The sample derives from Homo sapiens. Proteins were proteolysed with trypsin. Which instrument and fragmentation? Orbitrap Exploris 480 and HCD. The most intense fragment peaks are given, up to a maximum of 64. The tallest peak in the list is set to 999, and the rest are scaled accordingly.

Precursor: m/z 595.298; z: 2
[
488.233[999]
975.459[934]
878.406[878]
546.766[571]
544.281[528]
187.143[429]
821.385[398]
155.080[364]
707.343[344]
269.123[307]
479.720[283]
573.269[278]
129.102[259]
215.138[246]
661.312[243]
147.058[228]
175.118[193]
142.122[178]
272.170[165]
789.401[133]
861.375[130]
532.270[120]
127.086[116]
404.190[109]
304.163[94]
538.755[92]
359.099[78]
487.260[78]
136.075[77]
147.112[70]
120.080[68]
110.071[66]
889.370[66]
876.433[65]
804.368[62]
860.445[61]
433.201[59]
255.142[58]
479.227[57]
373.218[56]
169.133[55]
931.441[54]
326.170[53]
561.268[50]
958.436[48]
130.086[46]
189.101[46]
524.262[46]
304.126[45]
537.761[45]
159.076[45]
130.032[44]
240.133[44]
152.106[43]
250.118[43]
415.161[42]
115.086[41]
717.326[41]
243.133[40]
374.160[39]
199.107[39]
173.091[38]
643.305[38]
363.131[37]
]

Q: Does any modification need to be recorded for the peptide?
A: None.

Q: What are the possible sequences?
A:
- ITPGNYGNTPR [confident]

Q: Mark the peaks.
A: {"internal PG-28": 127.086, "imm. Y": 136.075, "internal PG": 155.080, "y1": 175.118, "a2": 187.143, "internal TP": 199.107, "b2": 215.138, "y2-17": 255.142, "internal PGN": 269.123, "y2": 272.170, "y3": 373.218, "y9-18^2": 479.227, "y9-17^2": 479.720, "y4": 487.260, "y9^2": 488.233, "y10^2": 538.755, "y5": 544.281, "y6": 707.343, "y7": 821.385, "y8-17": 861.375, "y8": 878.406, "y9-17": 958.436, "y9": 975.459}

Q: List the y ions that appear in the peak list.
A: y1, y2, y3, y4, y5, y6, y7, y8, y9 and y10.

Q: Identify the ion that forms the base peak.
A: The signal at m/z 488.233 is annotated y9^2: the last 9 residues (PGNYGNTPR), charge 2+.

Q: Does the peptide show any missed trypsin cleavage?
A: Count: 0.

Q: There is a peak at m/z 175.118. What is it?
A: The peak at m/z 175.118 is the ion y1, which here means the last residue (R), charge 1+.